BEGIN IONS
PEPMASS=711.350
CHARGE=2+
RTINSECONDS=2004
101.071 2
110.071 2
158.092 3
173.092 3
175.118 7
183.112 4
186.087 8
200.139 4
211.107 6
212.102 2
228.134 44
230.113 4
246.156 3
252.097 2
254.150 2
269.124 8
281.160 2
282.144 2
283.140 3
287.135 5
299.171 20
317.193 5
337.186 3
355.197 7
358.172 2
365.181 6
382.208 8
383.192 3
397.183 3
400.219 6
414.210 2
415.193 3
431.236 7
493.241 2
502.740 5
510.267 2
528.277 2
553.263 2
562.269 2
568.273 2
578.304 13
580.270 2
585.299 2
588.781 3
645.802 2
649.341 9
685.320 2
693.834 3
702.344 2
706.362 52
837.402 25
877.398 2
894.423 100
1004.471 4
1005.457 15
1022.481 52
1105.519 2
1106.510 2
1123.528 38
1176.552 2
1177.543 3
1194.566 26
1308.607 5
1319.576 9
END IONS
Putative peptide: INATQGMGAFNAAR
Chance of being right: 99%
Formula: C59H96N20O19S; Cleavages seen: 13 of 13; Observed mass: 1420.685 Da
Labelled peaks: 175.118 is y1 | 246.156 is y2 | 317.193 is y3 | 431.236 is y4 | 578.304 is y5 | 649.341 is y6 | 706.362 is y7 | 837.402 is y8 | 894.423 is y9 | 1022.481 is y10 | 1123.528 is y11 | 562.269 is y11^2 | 1194.566 is y12 | 1308.607 is y13 | 228.134 is b2 | 299.171 is b3 | 400.219 is b4 | 528.277 is b5 | 585.299 is b6 | 1176.552 is b12 | 158.092 is y1-17 | 414.210 is y4-17 | 877.398 is y9-17 | 1005.457 is y10-17 | 1106.510 is y11-17 | 553.263 is y11-18^2 | 1177.543 is y12-17 | 588.781 is y12-18^2 | 645.802 is y13-18^2 | 211.107 is b2-17 | 281.160 is b3-18 | 282.144 is b3-17 | 382.208 is b4-18 | 383.192 is b4-17 | 510.267 is b5-18 | 568.273 is b6-17 | 200.139 is a2 | 702.344 is precursor-18^2 | 173.092 is internal AT | 186.087 is internal NA | 212.102 is internal TQ-18 | 230.113 is internal TQ | 269.124 is internal NAT-18 | 287.135 is internal NAT | 358.172 is internal ATQG | 415.193 is internal NATQ | 101.071 is imm Q

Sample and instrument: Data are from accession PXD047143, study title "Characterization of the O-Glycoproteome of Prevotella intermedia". The sample derives from Prevotella intermedia ATCC 25611 = DSM 20706. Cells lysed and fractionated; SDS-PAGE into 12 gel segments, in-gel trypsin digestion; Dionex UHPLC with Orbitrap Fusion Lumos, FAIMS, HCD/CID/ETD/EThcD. The sample: strain: ATCC 25611. Enzymatic digestion was performed using trypsin. The spectra were recorded on Orbitrap Fusion Lumos.